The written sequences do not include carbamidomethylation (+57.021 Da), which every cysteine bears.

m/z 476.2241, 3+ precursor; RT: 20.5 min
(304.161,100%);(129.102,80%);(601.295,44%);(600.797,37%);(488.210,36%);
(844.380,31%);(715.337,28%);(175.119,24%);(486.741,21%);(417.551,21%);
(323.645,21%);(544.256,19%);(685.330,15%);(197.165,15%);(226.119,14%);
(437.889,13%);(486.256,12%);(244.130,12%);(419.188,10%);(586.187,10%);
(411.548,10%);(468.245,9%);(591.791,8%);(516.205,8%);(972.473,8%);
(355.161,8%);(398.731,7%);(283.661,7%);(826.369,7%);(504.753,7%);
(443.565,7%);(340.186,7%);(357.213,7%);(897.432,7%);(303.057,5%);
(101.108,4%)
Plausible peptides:
#1 KLDKENLS(+79.97)DER (prob. 99%)
Molecular formula: C55H96N17O25P
Precursor mass error: +0.3 ppm
Cleavages seen: 5 of 10
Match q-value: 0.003
Source protein: Regulator of nonsense transcripts 3B (UPF3B, Q9BZI7)
Residues: 303-313
Species: Homo sapiens
Precursor neutral mass: 1425.650 Da
Residues whose order the peaks leave open: K1-D3, K4-L7
Annotation:
m/z 101.108: a1
m/z 175.119: y1
m/z 244.130: int(DK)
m/z 304.161: y2
m/z 340.186: b3-NH3
m/z 357.213: b3
m/z 419.188: y3
m/z 443.565: parent-H3PO4(3+)
m/z 486.256: int(LDKE)
m/z 486.741: y8-H3PO4(2+)
m/z 488.210: y4-H3PO4
m/z 544.256: y9-H3PO4(2+)
m/z 586.187: y4
m/z 600.797: y10-H3PO4(2+)
m/z 601.295: y5-H3PO4
m/z 715.337: y6-H3PO4
m/z 844.380: y7-H3PO4
m/z 972.473: y8-H3PO4

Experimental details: Material from Homo sapiens was analysed. Sample details: strain: U2OS; material: cells; genotype: stable HA-RelA expression; treatment: vehicle (DMSO); dose: 0.1% DMSO; time: 120 min; medium: DMEM with 10% FBS; extract: anti-HA RelA immunoprecipitation, TiO2 phosphopeptide enrichment. Protein digestion was performed with trypsin. Instrument: Q Exactive HF, HCD.